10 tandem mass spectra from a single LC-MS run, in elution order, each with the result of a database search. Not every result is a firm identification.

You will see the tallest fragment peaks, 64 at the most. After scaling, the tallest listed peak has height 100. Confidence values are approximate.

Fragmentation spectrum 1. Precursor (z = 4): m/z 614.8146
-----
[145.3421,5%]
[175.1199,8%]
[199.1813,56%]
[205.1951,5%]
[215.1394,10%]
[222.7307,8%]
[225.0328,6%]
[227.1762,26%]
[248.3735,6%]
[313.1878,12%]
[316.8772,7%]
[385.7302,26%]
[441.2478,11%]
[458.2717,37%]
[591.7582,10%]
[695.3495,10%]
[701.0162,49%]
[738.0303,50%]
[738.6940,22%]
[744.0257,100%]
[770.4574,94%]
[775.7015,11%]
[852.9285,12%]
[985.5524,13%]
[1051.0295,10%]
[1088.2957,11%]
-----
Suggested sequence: ILETSAHSQTQSSTSQPSKPVSR
Assignment confidence: highly likely, 90%
Intensity explained: 74%
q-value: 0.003
Fragment annotation: 175.12 y1+, 199.18 a2+, 227.18 b2+, 313.19 int(PSK), 385.73 y7++, 441.25 y4-NH3+, 458.27 y4+, 701.02 y20+++, 744.03 y21+++, 770.46 y7+, 852.93 y16++, 985.55 y9+, 1051.03 y20++

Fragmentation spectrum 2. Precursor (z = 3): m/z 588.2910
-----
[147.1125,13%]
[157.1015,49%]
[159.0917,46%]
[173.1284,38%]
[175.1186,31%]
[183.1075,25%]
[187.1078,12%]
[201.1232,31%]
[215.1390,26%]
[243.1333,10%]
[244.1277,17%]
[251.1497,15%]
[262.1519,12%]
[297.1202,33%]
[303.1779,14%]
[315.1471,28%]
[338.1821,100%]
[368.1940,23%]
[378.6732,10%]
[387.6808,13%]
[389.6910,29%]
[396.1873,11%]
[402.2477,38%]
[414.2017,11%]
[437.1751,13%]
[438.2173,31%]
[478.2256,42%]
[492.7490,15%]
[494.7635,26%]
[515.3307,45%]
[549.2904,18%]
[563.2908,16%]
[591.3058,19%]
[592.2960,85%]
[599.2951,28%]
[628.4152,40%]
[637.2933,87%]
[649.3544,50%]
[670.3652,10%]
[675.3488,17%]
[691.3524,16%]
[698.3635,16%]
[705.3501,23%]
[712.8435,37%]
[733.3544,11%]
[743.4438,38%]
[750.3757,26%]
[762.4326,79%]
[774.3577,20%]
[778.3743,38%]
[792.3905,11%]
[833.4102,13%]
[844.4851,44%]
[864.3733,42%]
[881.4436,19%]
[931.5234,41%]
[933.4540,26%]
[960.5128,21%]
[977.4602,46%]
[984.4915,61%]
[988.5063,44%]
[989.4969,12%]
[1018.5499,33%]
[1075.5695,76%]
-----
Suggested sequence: RNPSHWPIHPSDYR as its M+1 isotope
Assignment confidence: almost certain, 99%
Intensity explained: 38%
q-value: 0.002
Fragment annotation: 159.09 immonium W, 175.12 y1+, 338.18 y2+, 378.67 y6-H2O++, 387.68 y6++, 389.69 b6++, 437.18 int(HPSD), 438.22 b7++, 492.75 y8++, 494.76 b8++, 563.29 b9++, 592.30 b5+, 637.29 y5+, 712.84 b12++, 750.38 a6+, 774.36 y6+, 778.37 b6+, 960.51 a8+, 984.49 y8+, 988.51 b8+

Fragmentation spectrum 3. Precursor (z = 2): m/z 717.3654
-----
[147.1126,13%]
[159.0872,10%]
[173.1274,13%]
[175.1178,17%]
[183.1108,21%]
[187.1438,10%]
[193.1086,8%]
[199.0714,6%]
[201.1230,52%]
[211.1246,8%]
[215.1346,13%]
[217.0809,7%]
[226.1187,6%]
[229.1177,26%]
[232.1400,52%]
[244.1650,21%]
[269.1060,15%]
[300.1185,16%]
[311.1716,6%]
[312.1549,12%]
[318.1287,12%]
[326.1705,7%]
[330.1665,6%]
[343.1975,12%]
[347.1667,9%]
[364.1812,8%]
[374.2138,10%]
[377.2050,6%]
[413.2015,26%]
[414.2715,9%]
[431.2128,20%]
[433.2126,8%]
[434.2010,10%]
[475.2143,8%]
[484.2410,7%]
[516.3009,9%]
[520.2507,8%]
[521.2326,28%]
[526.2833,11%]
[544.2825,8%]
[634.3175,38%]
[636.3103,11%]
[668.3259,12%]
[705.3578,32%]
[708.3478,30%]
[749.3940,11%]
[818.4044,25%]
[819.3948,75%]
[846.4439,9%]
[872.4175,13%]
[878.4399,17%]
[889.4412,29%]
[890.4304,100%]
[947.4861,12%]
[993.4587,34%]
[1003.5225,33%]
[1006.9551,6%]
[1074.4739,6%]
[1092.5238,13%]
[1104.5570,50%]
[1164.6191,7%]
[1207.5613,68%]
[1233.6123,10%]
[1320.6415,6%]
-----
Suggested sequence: LSETLANALSSN(deam)GR
Assignment confidence: almost certain, 99%
Intensity explained: 59%
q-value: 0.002
Fragment annotation: 173.13 a2+, 175.12 y1+, 183.11 b2-H2O+, 199.07 int(SE-H2O), 201.12 b2+, 217.08 int(SE), 232.14 y2+, 300.12 int(SET-H2O), 312.15 b3-H2O+, 318.13 int(SET), 330.17 b3+, 347.17 y3+, 413.20 b4-H2O+, 431.21 b4+, 434.20 y4+, 521.23 y5+, 526.28 b5-H2O+, 544.28 y11-NH3++, 634.32 y6+, 705.36 y7+, 708.35 precursor-H2O++, 819.39 y8+, 872.42 y9-H2O+, 890.43 y9+, 1003.52 y10+, 1104.56 y11+, 1233.61 y12+, 1320.64 y13+

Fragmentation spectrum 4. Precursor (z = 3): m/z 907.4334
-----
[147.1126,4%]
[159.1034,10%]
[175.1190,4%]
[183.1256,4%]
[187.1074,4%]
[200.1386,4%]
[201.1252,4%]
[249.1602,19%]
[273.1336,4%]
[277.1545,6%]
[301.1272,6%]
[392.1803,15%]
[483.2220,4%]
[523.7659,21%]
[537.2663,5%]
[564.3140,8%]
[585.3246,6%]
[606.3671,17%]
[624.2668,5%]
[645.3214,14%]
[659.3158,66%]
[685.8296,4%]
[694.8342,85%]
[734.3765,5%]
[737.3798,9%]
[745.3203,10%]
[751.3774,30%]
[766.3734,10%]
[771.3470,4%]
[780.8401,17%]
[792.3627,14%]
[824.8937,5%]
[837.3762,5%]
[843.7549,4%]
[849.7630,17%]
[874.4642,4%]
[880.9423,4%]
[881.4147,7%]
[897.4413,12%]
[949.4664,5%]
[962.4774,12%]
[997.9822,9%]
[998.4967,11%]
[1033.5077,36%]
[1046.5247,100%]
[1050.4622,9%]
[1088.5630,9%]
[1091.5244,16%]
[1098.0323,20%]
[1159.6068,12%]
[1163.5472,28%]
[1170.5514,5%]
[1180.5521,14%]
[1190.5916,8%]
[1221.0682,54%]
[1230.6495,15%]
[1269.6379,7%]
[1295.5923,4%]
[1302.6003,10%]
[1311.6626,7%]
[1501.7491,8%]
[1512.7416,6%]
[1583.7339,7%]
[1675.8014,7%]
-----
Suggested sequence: LYDMEAAYRPIVDGELDTQNFEK as its M+3 isotope
Assignment confidence: almost certain, 99%
Intensity explained: 27%
Fragment annotation: 147.11 y1+, 249.16 a2+, 277.15 b2+, 392.18 b3+, 537.27 y4+, 766.37 y6+, 880.94 y15++, 962.48 y16++, 997.98 y17++, 1033.51 y18++, 1098.03 y19++, 1163.55 y20++, 1180.55 y10+, 1221.07 y21++, 1302.60 y22++

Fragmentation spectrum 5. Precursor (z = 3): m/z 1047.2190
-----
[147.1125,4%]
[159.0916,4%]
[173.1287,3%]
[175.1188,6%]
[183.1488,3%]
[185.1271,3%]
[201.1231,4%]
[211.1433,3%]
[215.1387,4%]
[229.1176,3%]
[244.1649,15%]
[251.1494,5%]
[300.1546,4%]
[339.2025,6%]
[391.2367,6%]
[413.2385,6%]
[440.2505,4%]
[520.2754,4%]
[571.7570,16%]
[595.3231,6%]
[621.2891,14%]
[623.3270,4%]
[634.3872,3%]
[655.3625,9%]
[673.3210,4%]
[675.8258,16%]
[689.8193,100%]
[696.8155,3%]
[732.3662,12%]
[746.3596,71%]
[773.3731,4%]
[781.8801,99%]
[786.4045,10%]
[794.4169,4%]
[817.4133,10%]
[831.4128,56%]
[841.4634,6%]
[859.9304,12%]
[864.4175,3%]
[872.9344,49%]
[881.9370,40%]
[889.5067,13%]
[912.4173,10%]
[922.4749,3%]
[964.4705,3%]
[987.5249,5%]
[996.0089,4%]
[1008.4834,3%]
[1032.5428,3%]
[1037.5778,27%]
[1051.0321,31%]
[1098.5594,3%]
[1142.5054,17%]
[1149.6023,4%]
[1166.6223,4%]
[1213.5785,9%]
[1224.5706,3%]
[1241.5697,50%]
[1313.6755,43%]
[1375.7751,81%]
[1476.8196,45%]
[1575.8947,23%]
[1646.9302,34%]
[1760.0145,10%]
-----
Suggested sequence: RSEHISSDTEVHLAVTPLQPVVFFGFPK as its M+2 isotope
Assignment confidence: almost certain, 99%
Intensity explained: 81%
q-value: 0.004
Fragment annotation: 147.11 y1+, 173.13 int(IS-CO), 183.15 int(PL-CO), 185.13 int(LA), 201.12 int(IS), 211.14 int(PL), 229.12 int(EV), 244.16 y2+, 251.15 int(HI), 339.20 int(PLQ), 391.24 y3+, 440.25 int(TPLQ), 571.76 b10++, 595.32 y5+, 621.29 b11++, 623.33 b5+, 634.39 int(PLQPVV), 689.82 b12++, 746.36 b13++, 773.37 b14-NH3++, 781.88 b14++, 831.41 b15++, 841.46 y7+, 872.93 b16-H2O++, 881.94 b16++, 912.42 b8+, 1037.58 y9+, 1051.03 b19++, 1142.51 b10+, 1213.58 a11+, 1241.57 b11+, 1375.78 y12+, 1476.82 y13+, 1575.89 y14+, 1646.93 y15+, 1760.01 y16+

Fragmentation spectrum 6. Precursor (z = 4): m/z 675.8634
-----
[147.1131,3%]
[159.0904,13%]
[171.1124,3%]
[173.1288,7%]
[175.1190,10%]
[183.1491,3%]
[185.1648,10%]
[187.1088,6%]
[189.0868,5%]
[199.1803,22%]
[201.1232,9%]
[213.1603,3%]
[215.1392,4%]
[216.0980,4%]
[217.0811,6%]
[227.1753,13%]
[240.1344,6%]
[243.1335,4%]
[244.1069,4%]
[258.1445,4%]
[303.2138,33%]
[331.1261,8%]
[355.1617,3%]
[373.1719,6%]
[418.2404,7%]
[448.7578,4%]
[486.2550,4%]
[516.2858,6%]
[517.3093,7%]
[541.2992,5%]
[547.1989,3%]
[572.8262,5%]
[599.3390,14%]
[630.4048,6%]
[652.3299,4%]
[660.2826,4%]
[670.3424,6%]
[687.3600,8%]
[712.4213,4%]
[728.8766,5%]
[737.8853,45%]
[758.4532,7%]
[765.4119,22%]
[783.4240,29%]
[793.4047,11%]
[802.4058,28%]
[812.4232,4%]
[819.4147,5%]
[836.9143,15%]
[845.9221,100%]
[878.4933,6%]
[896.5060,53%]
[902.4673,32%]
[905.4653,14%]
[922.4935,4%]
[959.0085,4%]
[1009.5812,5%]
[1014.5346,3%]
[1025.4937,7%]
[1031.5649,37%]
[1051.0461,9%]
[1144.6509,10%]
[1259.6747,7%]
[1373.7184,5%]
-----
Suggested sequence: LLEKDPSLLSETNDLWSQIVDKR as its M+1 isotope
Assignment confidence: almost certain, 99%
Intensity explained: 88%
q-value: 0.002
Fragment annotation: 159.09 immonium W, 173.13 int(SL-CO), 175.12 y1+, 185.16 int(IV-CO), 189.09 int(SE-CO), 199.18 a2+, 201.12 int(SL), 213.16 int(IV), 215.14 int(LE-CO), 216.10 int(TN), 217.08 int(SE), 227.18 b2+, 240.13 int(EK-H2O), 243.13 int(LE), 258.14 int(EK), 303.21 y2+, 331.13 int(TND), 355.16 int(EKD-H2O), 373.17 int(EKD), 418.24 y3+, 448.76 b8++, 486.26 int(LEKD), 516.29 y8++, 517.31 y4+, 572.83 y9++, 599.34 b5+, 687.36 y11++, 728.88 y12-H2O++, 737.89 y12++, 758.45 y6+, 765.41 b7-H2O+, 783.42 b7+, 793.40 y13-H2O++, 802.41 y13++, 836.91 y14-H2O++, 845.92 y14++, 878.49 b8-H2O+, 896.51 b8+, 902.47 y15++, 959.01 y16++, 1014.53 y8-NH3+, 1031.56 y8+, 1051.05 y18++, 1144.65 y9+, 1259.67 y10+, 1373.72 y11+

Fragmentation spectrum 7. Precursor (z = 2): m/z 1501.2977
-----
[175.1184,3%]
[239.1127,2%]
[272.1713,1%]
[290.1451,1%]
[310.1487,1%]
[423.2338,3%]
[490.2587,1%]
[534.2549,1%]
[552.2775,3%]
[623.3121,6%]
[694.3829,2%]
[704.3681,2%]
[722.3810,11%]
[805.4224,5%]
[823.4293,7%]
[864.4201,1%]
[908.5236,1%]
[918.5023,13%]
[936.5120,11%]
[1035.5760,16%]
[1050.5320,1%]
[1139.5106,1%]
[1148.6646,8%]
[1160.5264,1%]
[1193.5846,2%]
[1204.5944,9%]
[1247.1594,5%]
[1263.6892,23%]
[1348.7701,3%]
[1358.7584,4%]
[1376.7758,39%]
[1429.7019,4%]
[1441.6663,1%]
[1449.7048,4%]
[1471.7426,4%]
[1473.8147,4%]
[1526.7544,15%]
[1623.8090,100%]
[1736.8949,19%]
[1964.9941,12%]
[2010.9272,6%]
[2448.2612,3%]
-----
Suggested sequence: HTALEAVTIVLDLPPPQPGSMAGLTSIDR as its M+2 isotope
Assignment confidence: almost certain, 99%
Intensity explained: 92%
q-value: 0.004
Fragment annotation: 175.12 y1+, 239.11 b2+, 290.15 y2+, 310.15 b3+, 423.23 b4+, 490.26 y4+, 552.28 b5+, 623.31 b6+, 694.38 a7+, 704.37 b7-H2O+, 722.38 b7+, 805.42 b8-H2O+, 823.43 b8+, 918.50 b9-H2O+, 936.51 b9+, 1035.58 b10+, 1148.66 b11+, 1204.59 y12+, 1247.16 b25-NH3++, 1263.69 b12+, 1348.77 a13+, 1358.76 b13-H2O+, 1376.78 b13+, 1429.70 y14+, 1473.81 b14+, 1526.75 y15+, 1623.81 y16+, 1736.89 y17+, 1964.99 y19+

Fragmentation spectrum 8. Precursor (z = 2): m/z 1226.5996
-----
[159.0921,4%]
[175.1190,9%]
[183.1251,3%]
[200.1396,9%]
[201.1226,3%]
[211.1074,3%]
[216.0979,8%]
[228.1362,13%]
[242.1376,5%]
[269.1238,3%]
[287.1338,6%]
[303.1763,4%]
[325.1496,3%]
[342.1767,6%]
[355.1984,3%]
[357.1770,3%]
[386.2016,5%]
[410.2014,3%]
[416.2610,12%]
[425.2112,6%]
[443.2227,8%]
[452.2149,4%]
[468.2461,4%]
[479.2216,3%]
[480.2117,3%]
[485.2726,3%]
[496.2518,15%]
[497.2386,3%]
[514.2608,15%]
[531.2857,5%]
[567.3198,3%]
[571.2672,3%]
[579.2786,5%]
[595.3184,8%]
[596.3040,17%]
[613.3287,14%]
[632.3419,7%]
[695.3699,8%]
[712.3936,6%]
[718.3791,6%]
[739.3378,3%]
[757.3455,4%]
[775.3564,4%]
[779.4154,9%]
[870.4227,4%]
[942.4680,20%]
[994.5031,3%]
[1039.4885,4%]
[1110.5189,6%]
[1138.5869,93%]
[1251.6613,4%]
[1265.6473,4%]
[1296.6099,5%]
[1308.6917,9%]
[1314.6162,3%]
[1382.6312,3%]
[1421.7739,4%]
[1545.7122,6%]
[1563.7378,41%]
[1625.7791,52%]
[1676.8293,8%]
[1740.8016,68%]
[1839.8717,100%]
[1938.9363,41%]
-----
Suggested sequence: SATLDTWLPEQVAFIQSMGNDK as its M+1 isotope
Assignment confidence: about even, 60%
Fragment annotation: 159.09 immonium W, 355.20 b4-H2O+, 571.27 b6-H2O+, 757.35 b7-H2O+, 775.36 b7+, 870.42 b8-H2O+, 1039.49 y9+, 1110.52 y10+, 1545.71 y14-H2O+, 1563.74 y14+, 1676.83 y15+

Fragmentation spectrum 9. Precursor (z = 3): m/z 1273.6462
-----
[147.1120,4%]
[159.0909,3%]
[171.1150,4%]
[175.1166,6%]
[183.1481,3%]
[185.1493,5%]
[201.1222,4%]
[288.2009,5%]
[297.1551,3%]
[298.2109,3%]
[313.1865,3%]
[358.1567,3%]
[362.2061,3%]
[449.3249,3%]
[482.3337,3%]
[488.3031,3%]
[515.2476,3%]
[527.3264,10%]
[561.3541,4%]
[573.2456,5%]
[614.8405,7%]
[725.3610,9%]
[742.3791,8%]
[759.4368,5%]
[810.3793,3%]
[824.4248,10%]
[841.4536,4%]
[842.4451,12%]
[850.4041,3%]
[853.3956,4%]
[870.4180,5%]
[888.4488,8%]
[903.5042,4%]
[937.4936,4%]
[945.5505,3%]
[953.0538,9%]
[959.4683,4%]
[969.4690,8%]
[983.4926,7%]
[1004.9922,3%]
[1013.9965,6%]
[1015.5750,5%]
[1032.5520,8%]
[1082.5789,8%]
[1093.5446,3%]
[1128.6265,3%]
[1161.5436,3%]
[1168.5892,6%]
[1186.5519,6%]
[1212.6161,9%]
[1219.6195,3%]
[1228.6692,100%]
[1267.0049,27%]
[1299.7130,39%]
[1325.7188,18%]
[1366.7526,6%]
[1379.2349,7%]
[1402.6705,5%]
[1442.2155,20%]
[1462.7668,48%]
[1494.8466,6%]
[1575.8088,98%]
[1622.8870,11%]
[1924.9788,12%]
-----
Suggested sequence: IVNN(deam)GMLVLQEIWNDASGAMVVYAPVETNSIELVK as its M+1 isotope
Assignment confidence: about even, 60%
Next best: IVNNGMLVLQ(deam)EIWNDASGAMVVYAPVETNSIELVK as its M+1 isotope - less likely, 20%; IVN(deam)NGMLVLQEIWNDASGAMVVYAPVETNSIELVK as its M+1 isotope - less likely, 10%
Fragment annotation (first sequence): 147.11 y1+, 159.09 immonium W, 201.12 int(SI), 362.21 int(VVY), 488.30 y4+, 614.84 y11++, 725.36 b7-H2O+, 824.42 b8-H2O+, 842.45 b8+, 903.50 y8+, 1032.55 y9+, 1212.62 b11+, 1228.67 y11+, 1299.71 y12+, 1325.72 b12+, 1462.77 y13+

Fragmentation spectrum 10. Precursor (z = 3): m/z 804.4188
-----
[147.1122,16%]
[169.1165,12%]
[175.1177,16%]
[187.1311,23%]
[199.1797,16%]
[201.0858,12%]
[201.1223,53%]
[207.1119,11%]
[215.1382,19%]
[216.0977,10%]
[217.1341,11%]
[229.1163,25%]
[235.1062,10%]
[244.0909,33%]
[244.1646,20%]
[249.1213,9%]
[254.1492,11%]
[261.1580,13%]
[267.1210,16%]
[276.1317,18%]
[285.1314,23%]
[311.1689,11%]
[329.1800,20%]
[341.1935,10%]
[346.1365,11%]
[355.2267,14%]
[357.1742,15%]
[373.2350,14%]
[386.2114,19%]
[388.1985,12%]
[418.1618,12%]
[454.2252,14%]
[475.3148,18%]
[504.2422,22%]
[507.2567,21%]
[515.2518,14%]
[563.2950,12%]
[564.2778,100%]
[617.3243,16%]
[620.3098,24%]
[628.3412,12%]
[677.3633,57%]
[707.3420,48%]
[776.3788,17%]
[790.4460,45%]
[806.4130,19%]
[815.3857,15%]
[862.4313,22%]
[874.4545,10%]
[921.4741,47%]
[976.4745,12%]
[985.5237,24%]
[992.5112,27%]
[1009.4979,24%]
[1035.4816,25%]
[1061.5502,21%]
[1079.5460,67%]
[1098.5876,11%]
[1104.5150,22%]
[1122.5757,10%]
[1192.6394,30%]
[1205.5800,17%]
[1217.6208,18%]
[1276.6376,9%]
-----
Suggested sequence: DIFQLIVSAFAGLNDVSGPSFGR as its M+1 isotope
Assignment confidence: almost certain, 98%
Intensity explained: 21%
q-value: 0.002
Fragment annotation: 175.12 y1+, 201.12 a2+, 229.12 b2+, 276.13 int(FAG), 504.24 b4+, 563.30 y5+, 617.32 b5+, 620.31 y6+, 707.34 y7+, 806.41 y8+, 1035.48 y10+, 1205.58 y12+

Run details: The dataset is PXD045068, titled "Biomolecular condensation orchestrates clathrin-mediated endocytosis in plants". The specimen is from Arabidopsis thaliana. The sample: strain: PSB-D; material: cell suspension culture. Digestion: trypsin. MS/MS acquired on Q Exactive.